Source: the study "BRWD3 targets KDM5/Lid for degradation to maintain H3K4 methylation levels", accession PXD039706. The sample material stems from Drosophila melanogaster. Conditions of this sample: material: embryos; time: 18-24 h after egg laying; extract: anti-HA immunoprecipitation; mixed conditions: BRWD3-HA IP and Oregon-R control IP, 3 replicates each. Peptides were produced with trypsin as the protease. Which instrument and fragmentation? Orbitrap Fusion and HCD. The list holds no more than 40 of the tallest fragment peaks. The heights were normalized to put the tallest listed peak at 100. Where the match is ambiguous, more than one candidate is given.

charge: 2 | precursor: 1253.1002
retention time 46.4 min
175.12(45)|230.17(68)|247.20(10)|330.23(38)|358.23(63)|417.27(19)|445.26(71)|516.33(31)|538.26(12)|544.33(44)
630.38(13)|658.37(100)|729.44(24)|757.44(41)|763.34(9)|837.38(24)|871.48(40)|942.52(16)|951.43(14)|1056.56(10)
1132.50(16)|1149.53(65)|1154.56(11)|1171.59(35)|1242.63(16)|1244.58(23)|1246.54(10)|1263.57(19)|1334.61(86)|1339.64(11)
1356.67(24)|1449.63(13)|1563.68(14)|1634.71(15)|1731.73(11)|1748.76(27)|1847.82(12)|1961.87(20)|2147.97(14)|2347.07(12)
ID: [TMT6plex]-QSVNVNANDANPTNGNQSFER (99%)
Modifications: a TMT 6/10/11-plex tag on the N-terminus; Elemental formula: C99[13C]4H162N33[15N]O39; Monoisotopic mass: 2504.1843 Da; Protein match: BRWD3 (BRWD3, Q9VC96); Position in protein: 682-702; Precursor neutral mass: 2504.186 Da; Order not shown by the fragments: P12-T13, G15-Q17, S18-E20
Explained peaks:
175.12 y1
230.17 intact tag
330.23 a1
358.23 b1
417.27 a2
445.26 b2
516.33 a3
538.26 y4
544.33 b3
630.38 a4
658.37 b4
729.44 a5
757.44 b5
763.34 y6-NH3
837.38 y7
871.48 b6
942.52 b7
951.43 y8
1056.56 b8
1132.50 y10-NH3
1149.53 y10
1154.56 b9-NH3
1171.59 b9
1242.63 b10
1244.58 p-NH3(2+)
1246.54 y11-NH3
1263.57 y11
1334.61 y12
1339.64 b11-NH3
1356.67 b11
1449.63 y13
1563.68 y14
1634.71 y15
1731.73 y16-NH3
1748.76 y16
1847.82 y17
1961.87 y18
2147.97 y20